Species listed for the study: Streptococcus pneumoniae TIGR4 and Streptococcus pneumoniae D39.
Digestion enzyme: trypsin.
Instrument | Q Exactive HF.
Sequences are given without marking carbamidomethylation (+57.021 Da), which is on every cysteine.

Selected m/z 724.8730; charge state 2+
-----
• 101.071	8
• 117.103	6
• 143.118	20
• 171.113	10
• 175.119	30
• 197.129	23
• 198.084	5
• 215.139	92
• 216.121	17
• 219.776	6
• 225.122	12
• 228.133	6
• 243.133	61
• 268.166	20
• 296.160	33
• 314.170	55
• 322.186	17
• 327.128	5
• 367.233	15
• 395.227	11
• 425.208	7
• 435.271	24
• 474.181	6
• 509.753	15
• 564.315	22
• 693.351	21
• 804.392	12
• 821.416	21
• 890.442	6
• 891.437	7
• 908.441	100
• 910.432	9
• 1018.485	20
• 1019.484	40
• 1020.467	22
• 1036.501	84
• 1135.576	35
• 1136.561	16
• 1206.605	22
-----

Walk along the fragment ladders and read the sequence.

The precursor appears at m/z 724.8730 with charge 2+; its neutral mass is 1447.731 Da.

From the C-terminus, the y series, with water plus one proton (19.018) as its origin:
y1 175.119: +156.101 = R
y2 322.186: +147.067 = F
y3 435.271: +113.085 = L/I
y4 564.315: +129.044 = E
y5 693.351: +129.036 = E
y6 821.416: +128.065 = Q
y7 908.441: +87.025 = S
y8 1036.501: +128.060 = Q
y9 1135.576: +99.075 = V
y10 1206.605: +71.029 = A
Last y -> MH+ (whole peptide): 242.13 = tentatively E + L/I, or K + N, order unknown

b-ion ladder, read starting at the N-terminus, from a single proton (1.007):
b2 243.133: +242.126 = tentatively E + L/I, or K + N, order unknown
b3 314.170: +71.037 = A

What the steps support is [242.126]AVQSQEELFR; they leave the rest open. L = Leu or Ile.

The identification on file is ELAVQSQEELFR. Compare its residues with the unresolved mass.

The gap of 242.126 is EL, calculated 242.127.
Total: 1447.731 Da calculated, 1447.731 Da from the precursor.

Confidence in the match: 99%
Annotation: y1+ = 175.119, y2+ = 322.186, y3+ = 435.271, y4+ = 564.315, y5+ = 693.351, y6+ = 821.416, y7+ = 908.441, y8+ = 1036.501, y9+ = 1135.576, y10+ = 1206.605, b2+ = 243.133, b3+ = 314.170, y6-NH3+ = 804.392, y7-H2O+ = 890.442, y8-H2O+ = 1018.485, y8-NH3+ = 1019.484, y8-H2O++ = 509.753, b2-H2O+ = 225.122, b3-H2O+ = 296.160, b4-H2O+ = 395.227, a2+ = 215.139, int. AV-CO = 143.118, int. AV = 171.113, int. VQ = 228.133, int. SQEE = 474.181, imm. Q = 101.071